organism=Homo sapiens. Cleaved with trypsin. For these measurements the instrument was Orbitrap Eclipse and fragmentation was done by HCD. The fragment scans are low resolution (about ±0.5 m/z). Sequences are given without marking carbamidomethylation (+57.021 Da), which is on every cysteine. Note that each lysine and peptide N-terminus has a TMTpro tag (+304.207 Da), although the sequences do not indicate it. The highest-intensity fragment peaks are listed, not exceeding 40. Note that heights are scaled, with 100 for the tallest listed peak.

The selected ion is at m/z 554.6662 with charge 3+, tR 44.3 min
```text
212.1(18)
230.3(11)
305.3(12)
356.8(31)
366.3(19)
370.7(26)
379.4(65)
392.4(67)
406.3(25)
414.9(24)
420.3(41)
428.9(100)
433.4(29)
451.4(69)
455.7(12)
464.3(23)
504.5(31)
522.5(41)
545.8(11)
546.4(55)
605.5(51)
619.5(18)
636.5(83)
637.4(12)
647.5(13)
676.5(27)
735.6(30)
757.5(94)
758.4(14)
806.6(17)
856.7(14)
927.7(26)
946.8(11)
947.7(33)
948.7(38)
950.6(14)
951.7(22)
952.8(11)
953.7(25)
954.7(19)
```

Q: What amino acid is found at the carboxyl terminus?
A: Residue: lysine (K).

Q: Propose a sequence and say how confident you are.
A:
  SPGPNVAVNAK | 0.99

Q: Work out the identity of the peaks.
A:
379.4	b5^2
392.4	b1
428.9	b6^2
433.4	y1-18
451.4	y1
464.3	b7^2
504.5	y2-18
522.5	y2
546.4	b3
619.5	y3-17
636.5	y3
637.4	y3 isotope
735.6	y4
757.5	b5
758.4	b5 isotope
806.6	y5
856.7	b6
927.7	b7

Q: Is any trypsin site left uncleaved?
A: It has none.

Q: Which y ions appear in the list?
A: y1, y2, y3, y4 and y5.

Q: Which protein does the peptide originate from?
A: Basement membrane-specific heparan sulfate proteoglycan core protein (HSPG2, P98160), residues 4319 to 4329.